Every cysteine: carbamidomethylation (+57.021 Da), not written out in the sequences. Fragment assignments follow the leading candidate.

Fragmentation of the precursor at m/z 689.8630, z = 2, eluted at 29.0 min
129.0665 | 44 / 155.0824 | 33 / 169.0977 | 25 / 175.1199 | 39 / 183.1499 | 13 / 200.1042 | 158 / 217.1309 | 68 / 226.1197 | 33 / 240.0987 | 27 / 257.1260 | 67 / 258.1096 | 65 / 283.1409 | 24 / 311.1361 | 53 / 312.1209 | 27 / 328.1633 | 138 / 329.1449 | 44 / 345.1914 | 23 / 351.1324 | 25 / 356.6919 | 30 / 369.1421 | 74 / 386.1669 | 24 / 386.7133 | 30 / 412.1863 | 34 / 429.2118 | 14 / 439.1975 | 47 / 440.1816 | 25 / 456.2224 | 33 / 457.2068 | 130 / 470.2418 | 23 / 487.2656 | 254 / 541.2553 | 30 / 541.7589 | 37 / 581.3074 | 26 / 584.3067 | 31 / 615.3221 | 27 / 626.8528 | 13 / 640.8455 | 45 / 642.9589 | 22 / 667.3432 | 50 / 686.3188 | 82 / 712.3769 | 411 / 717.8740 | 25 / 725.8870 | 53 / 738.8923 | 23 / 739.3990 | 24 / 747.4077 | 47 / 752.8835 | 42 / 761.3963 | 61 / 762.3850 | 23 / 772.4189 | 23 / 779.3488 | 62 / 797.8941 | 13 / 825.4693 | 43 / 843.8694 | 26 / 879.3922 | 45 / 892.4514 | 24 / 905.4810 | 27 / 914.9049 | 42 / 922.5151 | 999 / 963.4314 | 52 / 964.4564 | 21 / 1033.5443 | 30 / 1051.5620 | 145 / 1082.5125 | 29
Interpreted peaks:
| m/z | ion |
|---|---|
| 129.0665 | b2 |
| 175.1199 | y1 |
| 200.1042 | b3 |
| 226.1197 | int(PQ) |
| 257.1260 | int(GAQ) |
| 258.1096 | int(QQ[+0.9840]) |
| 311.1361 | b4-17 |
| 328.1633 | b4 |
| 329.1449 | int(AQQ[+0.9840]) |
| 356.6919 | y6^2+ |
| 386.1669 | int(GAQQ[+0.9840]) |
| 429.2118 | a5 |
| 439.1975 | b5-18 |
| 440.1816 | b5-17 |
| 457.2068 | b5 |
| 470.2418 | y4-17 |
| 487.2656 | y4 |
| 581.3074 | y10-18^2+ |
| 615.3221 | y5 |
| 667.3432 | b7 |
| 712.3769 | y6 |
| 825.4693 | y7 |
| 892.4514 | b9 |
| 905.4810 | y8-17 |
| 922.5151 | y8 |
| 1033.5443 | y9-18 |
| 1051.5620 | y9 |
Match: AGAQQ[+0.9840]PLPQPQSR
Match probability: 0.98
Formula: C58H95N19O20 | Calculated monoisotopic mass: 1377.7001 Da | Explained intensity: 69% | Protein: Chondroitin sulfate synthase 3 (CHSY3, Q70JA7) | Taxon: Homo sapiens | Precursor neutral mass: 1377.711 Da | Stretches of unproven order: A1-G2, P10-S12

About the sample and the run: Sample origin: Homo sapiens. Proteins were cut into peptides with trypsin. Peptides were fragmented with HCD.